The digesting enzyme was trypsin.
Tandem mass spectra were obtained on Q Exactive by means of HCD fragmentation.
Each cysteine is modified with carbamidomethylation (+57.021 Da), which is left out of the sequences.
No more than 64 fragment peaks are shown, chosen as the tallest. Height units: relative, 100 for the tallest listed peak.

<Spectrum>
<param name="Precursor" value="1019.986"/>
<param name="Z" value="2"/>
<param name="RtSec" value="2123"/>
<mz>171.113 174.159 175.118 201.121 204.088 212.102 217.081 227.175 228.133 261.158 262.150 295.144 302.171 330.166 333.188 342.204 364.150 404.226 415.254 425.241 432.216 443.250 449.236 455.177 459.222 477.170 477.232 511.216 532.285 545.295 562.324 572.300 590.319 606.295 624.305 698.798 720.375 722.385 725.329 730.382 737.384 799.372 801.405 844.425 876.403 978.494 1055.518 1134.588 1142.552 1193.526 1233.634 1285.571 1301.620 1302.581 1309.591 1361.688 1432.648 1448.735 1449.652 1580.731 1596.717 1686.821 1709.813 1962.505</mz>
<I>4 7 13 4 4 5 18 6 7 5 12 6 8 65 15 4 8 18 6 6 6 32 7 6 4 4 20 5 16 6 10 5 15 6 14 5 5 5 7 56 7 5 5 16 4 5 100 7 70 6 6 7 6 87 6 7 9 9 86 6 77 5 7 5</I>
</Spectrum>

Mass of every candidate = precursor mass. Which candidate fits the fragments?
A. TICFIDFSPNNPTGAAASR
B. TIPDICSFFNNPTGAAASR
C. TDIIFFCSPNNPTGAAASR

C. Count of matched b and y ions: 10 for A, 8 for B and 20 for C.

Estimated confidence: near certain
Assignments: {"175.118": "y1+", "262.150": "y2+", "333.188": "y3+", "404.226": "y4+", "532.285": "y6+", "730.382": "y8+", "844.425": "y9+", "1055.518": "y11+", "1142.552": "y12+", "1302.581": "y13+", "1449.652": "y14+", "725.329": "y14++", "1596.717": "y15+", "1709.813": "y16+", "217.081": "b2+", "330.166": "b3+", "443.250": "b4+", "590.319": "b5+", "737.384": "b6+", "1309.591": "b11+", "425.241": "b4-H2O+", "572.300": "b5-H2O+", "302.171": "a3+", "415.254": "a4+", "562.324": "a5+", "212.102": "internal PN", "227.175": "internal II", "261.158": "internal IF", "295.144": "internal FF", "342.204": "internal DII", "455.177": "internal FFC"}